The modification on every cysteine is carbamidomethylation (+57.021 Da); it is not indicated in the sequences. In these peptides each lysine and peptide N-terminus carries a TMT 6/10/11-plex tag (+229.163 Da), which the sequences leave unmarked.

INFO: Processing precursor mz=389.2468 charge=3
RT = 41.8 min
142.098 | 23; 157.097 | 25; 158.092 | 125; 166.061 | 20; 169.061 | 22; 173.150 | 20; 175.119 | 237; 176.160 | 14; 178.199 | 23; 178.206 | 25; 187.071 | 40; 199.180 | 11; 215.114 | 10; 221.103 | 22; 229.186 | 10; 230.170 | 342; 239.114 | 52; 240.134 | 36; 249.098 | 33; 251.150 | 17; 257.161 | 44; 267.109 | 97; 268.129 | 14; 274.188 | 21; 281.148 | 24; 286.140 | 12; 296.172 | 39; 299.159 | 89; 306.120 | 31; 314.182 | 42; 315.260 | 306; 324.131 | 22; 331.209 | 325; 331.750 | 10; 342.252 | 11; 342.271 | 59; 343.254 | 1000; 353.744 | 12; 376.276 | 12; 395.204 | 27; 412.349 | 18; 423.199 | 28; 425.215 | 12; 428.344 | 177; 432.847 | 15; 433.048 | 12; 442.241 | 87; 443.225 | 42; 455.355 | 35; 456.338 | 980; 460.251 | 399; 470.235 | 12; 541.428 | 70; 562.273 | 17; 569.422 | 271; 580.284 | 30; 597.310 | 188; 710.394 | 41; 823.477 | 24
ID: LLIHEGVR
Certainty: 99%
Close rivals: n/a
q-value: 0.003
From protein: Phospholysine phosphohistidine inorganic pyrophosphate phosphatase (Lhpp, Q9D7I5)
Location: 100-107
Precursor neutral mass: 1164.719 Da
Order not fixed by the main ion series: none
Fragment annotation: 157.097 (internal-GV), 158.092 (y1-NH3), 169.061 (internal-EG-H2O), 175.119 (y1), 187.071 (internal-EG), 230.170 (tag ion), 239.114 (internal-HE-CO), 249.098 (internal-HE-H2O), 251.150 (internal-IH), 257.161 (y2-NH3), 267.109 (internal-HE), 268.129 (internal-EGV-H2O), 274.188 (y2), 286.140 (internal-EGV), 299.159 (y5++), 306.120 (internal-HEG-H2O), 314.182 (y3-NH3), 315.260 (a1), 324.131 (internal-HEG), 331.209 (y3), 343.254 (b1), 353.744 (b4++), 423.199 (internal-HEGV), 428.344 (a2), 442.241 (y4-H2O), 443.225 (y4-NH3), 456.338 (b2), 460.251 (y4), 541.428 (a3), 569.422 (b3), 580.284 (y5-NH3), 597.310 (y5), 710.394 (y6), 823.477 (y7)

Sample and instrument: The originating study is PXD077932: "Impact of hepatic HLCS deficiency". The sample was taken from Mus musculus. Sample details: run type: fraction series; material: liver; genotype: Hlcs floxed; time: 24 h fasted; tmt mix: eGFP-injected control and iCre-injected Hlcs liver knockout; fraction: 8. The digesting enzyme was trypsin. Measured on Orbitrap Fusion Lumos (HCD).